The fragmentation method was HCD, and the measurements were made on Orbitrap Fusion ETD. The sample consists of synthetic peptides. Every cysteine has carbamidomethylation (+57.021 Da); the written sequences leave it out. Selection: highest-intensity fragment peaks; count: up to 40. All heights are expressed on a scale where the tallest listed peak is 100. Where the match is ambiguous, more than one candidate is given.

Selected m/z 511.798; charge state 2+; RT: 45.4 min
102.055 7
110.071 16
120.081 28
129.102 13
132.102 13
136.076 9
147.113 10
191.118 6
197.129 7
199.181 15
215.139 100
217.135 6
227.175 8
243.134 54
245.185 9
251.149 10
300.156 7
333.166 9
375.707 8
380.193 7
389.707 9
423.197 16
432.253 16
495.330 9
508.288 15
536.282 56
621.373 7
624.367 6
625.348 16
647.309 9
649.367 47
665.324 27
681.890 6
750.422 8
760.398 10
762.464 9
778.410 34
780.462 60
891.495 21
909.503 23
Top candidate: LEGVEHLLL, secure
Theoretical neutral mass: 1021.5808 Da
Share of listed intensity explained: 63%
Peptide ends: one end was not made by the enzyme
Identified fragments:
102.055	imm. E
110.071	imm. H
132.102	y1
215.139	a2
227.175	y2-H2O
243.134	b2
245.185	y2
251.149	int. HL
300.156	b3
333.166	b6 2+
380.193	int. EHL
389.707	b7 2+
423.197	int. GVEH
495.330	y4
624.367	y5
647.309	b6-H2O
665.324	b6
750.422	a7
760.398	b7-H2O
778.410	b7
780.462	y7
891.495	b8
909.503	y8